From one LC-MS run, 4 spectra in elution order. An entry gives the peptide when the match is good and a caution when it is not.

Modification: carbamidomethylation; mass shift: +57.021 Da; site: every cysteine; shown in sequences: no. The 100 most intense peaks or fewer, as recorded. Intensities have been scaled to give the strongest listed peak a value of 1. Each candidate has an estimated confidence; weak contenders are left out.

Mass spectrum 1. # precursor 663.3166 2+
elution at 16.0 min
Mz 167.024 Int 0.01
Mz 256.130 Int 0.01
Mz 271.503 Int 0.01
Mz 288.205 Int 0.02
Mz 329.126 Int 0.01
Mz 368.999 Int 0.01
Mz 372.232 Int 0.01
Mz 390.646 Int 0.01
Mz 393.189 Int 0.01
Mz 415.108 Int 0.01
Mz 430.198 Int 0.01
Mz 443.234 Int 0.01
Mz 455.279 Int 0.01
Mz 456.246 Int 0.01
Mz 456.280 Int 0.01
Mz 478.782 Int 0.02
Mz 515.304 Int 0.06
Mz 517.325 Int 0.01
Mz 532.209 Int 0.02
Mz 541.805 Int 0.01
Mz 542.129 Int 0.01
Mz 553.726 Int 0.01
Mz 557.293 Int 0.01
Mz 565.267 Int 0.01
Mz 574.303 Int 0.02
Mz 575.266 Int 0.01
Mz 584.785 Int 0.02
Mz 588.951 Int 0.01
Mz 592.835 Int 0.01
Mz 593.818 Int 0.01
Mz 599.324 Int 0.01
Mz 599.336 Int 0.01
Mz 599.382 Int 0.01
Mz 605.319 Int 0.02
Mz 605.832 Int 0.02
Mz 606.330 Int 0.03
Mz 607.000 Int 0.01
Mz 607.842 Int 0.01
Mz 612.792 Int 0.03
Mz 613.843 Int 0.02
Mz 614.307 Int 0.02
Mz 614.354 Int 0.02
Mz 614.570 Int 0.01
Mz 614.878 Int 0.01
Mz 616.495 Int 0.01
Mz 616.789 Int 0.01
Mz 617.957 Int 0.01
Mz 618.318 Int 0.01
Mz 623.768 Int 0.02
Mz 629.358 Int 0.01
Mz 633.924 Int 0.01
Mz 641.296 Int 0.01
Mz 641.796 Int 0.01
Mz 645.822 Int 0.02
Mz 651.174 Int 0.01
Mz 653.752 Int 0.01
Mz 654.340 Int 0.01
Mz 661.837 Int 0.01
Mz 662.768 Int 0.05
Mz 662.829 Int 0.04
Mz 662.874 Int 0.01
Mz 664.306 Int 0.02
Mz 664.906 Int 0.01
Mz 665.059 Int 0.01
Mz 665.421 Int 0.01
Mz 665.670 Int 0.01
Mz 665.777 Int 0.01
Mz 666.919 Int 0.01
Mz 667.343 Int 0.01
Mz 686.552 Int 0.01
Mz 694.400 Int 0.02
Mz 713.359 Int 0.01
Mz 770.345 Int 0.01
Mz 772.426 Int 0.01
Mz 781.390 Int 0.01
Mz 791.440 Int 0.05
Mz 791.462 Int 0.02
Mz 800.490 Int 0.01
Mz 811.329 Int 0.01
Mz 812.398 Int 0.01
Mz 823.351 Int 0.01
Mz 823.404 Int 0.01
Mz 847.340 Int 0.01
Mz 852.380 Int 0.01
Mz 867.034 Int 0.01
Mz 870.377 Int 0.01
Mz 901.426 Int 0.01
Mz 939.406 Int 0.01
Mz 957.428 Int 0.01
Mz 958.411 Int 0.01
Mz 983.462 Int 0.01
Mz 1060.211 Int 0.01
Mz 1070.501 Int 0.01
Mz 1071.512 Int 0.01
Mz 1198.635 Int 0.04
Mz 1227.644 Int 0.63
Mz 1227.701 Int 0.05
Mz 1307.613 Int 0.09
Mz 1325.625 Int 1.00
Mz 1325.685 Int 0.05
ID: TGPLSTSS[+79.9663]PSRR 0.75; TGPLSTS[+79.9663]SPSRR 0.10
Peak assignments for the leading candidate:
y_4	515.304
y_7 +TSS[+79.9663]	870.377
y_8 +S	957.428
y_9 +L	1070.501
y_11^2+ +GP	612.792
b_3 +TGP	256.130
b_5 +LS	456.246
b_6 +T	557.293
b_8 +SS[+79.9663]	811.329
y_7-18	852.380
y_8-18	939.406
y_10-18^2+	575.266
p	1325.625
y_9 M+1	1071.512

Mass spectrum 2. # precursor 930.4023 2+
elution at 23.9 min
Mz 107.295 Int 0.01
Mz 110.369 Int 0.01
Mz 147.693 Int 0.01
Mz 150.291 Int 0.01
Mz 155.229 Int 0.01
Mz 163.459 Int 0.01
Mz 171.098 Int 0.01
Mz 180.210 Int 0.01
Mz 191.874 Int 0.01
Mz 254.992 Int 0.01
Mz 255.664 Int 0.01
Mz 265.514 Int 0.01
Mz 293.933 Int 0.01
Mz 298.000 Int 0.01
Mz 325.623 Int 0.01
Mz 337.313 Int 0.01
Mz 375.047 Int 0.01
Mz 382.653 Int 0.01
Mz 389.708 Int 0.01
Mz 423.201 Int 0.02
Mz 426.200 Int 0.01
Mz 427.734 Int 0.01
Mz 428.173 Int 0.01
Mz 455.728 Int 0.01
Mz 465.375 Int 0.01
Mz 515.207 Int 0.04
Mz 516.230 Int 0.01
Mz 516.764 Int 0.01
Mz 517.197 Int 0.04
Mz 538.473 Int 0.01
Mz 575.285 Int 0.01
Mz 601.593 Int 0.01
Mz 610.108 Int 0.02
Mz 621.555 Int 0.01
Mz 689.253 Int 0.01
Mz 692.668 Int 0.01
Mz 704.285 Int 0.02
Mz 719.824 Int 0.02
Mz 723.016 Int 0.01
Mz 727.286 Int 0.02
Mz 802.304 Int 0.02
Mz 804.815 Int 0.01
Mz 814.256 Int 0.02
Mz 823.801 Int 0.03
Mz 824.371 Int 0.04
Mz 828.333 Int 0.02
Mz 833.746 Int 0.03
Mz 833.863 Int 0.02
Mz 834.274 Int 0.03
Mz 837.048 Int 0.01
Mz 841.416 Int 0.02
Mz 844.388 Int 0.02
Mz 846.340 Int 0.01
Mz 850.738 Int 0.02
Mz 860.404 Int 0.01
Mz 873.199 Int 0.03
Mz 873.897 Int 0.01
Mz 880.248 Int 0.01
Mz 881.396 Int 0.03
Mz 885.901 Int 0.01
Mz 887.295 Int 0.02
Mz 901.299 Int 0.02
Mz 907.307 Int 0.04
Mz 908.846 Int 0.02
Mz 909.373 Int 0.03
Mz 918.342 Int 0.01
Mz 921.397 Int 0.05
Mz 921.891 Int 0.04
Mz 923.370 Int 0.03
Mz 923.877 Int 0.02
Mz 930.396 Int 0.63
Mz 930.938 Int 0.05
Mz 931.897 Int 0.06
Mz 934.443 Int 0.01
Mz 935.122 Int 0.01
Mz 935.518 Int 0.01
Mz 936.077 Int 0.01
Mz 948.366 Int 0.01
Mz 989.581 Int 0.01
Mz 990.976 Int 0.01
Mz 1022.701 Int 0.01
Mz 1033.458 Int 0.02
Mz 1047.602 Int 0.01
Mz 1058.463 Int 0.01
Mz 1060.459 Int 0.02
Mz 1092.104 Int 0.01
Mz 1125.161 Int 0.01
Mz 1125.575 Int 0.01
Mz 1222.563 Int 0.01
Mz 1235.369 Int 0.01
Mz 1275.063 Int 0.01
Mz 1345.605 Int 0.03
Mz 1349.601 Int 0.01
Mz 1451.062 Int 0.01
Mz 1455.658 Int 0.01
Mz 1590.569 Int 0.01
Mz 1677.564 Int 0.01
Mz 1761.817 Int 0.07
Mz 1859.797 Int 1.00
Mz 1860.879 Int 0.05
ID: LGHDPY[+79.9663]RLTPDPY[+79.9663]R 0.85
Modified residues: phosphorylation on Y6 and phosphorylation on Y13 | Mass error: +5.1 ppm | Intensity explained: 40% | Backbone bonds with an ion: 4 of 13
Peak assignments:
y_3 +PY[+79.9663]R	515.207
y_5 +PD	727.286
y_6 +T	828.333
b_4	423.201
b_11	1345.605
p-18^2+	921.397
p	1859.797
p-18^2+ M+1	921.891

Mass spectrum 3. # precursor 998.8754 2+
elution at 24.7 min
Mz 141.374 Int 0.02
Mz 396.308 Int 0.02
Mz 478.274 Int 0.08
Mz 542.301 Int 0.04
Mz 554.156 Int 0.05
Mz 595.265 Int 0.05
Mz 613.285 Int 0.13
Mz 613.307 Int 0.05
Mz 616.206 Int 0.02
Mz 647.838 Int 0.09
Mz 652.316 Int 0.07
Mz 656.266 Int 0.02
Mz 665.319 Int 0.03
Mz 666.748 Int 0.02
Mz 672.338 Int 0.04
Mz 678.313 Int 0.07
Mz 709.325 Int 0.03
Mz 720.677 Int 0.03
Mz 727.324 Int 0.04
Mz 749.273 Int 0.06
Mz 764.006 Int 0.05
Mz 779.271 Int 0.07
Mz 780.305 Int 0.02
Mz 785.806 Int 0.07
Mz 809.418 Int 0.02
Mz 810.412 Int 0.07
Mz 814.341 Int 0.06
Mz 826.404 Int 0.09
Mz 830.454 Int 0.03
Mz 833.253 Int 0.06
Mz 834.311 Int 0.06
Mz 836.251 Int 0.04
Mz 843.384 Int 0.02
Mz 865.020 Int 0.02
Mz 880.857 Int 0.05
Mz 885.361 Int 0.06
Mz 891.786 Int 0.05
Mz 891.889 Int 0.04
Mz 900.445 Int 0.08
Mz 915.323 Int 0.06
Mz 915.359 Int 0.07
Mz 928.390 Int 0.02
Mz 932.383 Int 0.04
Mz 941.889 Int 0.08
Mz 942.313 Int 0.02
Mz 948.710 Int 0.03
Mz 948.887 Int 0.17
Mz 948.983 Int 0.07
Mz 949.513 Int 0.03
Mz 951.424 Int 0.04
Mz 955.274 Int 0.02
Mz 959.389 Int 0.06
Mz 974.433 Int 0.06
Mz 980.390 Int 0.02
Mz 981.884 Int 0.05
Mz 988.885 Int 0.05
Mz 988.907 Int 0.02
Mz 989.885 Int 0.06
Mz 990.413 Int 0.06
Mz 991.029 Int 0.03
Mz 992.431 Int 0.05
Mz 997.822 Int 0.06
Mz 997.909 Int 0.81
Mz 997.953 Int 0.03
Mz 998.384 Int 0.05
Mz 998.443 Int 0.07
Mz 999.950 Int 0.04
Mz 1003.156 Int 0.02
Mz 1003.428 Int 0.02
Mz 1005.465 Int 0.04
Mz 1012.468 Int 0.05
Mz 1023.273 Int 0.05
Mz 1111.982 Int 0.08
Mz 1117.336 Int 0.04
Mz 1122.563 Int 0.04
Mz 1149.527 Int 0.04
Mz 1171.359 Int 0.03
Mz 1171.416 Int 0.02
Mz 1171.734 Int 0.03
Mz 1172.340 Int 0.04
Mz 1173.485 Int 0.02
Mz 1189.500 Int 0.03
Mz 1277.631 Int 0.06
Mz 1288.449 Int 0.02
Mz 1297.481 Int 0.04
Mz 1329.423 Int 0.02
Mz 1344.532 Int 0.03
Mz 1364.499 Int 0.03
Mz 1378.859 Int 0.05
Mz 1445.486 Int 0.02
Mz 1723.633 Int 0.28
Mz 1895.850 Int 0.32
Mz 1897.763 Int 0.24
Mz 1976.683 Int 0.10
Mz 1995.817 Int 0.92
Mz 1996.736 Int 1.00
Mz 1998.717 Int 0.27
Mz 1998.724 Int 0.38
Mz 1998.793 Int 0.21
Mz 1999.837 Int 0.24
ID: DSAPELNVS[+79.9663]SSET[+79.9663]EEDK 0.30; DSAPELNVSS[+79.9663]SET[+79.9663]EEDK 0.15; DSAPELNVS[+79.9663]SS[+79.9663]ETEEDK 0.15; DSAPELNVS[+79.9663]S[+79.9663]SETEEDK 0.10
Peak assignments for the leading candidate:
y_9	1171.359
y_12^2+ +LNV	749.273
y_14 +PE	1723.633
b_6	613.285
b_7 +N	727.324
b_8 +V	826.404
b_6-18	595.265
b_7-18	709.325
p-18^2+	989.885
p	1996.736

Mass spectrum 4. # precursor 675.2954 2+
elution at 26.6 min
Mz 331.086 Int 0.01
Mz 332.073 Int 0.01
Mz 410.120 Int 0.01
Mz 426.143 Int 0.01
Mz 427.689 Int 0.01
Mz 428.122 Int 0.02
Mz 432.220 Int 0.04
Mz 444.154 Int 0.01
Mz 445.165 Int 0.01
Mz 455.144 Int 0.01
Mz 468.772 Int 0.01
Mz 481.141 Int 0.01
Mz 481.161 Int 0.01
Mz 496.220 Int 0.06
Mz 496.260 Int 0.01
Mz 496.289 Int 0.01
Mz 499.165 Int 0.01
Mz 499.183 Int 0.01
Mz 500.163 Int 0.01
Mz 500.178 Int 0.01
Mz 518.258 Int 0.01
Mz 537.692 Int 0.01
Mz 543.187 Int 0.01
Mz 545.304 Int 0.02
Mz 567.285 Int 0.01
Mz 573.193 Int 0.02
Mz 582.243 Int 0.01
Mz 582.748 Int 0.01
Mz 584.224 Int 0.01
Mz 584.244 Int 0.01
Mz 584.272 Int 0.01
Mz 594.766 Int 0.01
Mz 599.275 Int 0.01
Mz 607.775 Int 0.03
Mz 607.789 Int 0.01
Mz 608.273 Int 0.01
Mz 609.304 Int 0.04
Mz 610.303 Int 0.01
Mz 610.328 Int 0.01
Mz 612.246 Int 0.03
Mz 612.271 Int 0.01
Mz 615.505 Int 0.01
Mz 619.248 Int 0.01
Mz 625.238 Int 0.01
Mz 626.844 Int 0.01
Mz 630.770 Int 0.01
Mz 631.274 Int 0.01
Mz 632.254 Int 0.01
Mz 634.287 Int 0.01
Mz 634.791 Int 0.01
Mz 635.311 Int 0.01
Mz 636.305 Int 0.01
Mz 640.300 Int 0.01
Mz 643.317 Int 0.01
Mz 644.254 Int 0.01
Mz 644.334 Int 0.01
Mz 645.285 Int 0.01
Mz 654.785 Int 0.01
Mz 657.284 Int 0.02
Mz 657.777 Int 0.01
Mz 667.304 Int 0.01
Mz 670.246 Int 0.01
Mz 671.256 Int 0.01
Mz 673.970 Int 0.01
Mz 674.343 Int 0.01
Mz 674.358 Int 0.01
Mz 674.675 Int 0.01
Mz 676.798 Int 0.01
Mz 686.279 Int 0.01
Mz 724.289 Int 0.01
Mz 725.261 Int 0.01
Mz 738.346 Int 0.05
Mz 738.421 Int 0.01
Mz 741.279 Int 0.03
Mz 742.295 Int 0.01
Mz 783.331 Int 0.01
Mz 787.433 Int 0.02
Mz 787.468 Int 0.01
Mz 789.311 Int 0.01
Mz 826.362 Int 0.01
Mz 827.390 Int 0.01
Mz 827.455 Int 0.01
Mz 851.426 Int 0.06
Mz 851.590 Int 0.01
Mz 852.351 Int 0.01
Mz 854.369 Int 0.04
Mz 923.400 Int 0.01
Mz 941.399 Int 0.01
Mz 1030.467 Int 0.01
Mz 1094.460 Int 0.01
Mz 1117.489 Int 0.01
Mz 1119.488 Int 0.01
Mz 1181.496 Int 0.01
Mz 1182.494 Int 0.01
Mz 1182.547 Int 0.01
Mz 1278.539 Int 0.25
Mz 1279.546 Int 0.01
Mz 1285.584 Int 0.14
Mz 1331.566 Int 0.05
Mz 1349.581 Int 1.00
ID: APSY[+79.9663]LEISSM[+15.9949]R 0.99
Modified residues: phosphorylation on Y4 and oxidation on M10 | Mass error: +2.1 ppm | Intensity explained: 76% | Backbone bonds with an ion: 8 of 10
Peak assignments:
y_4	496.220
y_5 +I	609.304
y_6 +E	738.346
y_7 +L	851.426
y_8 +Y[+79.9663]	1094.460
y_9 +S	1181.496
y_10 +P	1278.539
b_4	499.165
b_5 +L	612.246
b_6 +E	741.279
b_7 +I	854.369
b_8 +S	941.399
y_4-64	432.220
y_5-64	545.304
y_6-64	674.343
y_7-64	787.433
y_8-64	1030.467
y_9-64	1117.489
y_9-18^2+	582.243
y_10-18^2+	630.770
b_4-18	481.141
b_8-18	923.400
a_5	584.244
p	1349.581
SY[+79.9663]L-18 internal	426.143
PSY[+79.9663] internal	428.122
SY[+79.9663]L internal	444.154
SY[+79.9663]LE internal	573.193
PSY[+79.9663]LE internal	670.246
PSY[+79.9663]LEI internal	783.331
y_9-18^2+ M+1	582.748
y_5 M+1	610.303
y_10-18^2+ M+1	631.274
y_9 M+1	1182.494
y_10 M+1	1279.546

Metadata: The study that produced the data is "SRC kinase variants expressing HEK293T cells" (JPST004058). Material from Homo sapiens was analysed. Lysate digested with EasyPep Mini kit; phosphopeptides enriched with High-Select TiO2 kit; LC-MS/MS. Sample conditions: strain: HEK293T; material: cell lysate; extract: TiO2 phosphopeptide enrichment. Digest: trypsin.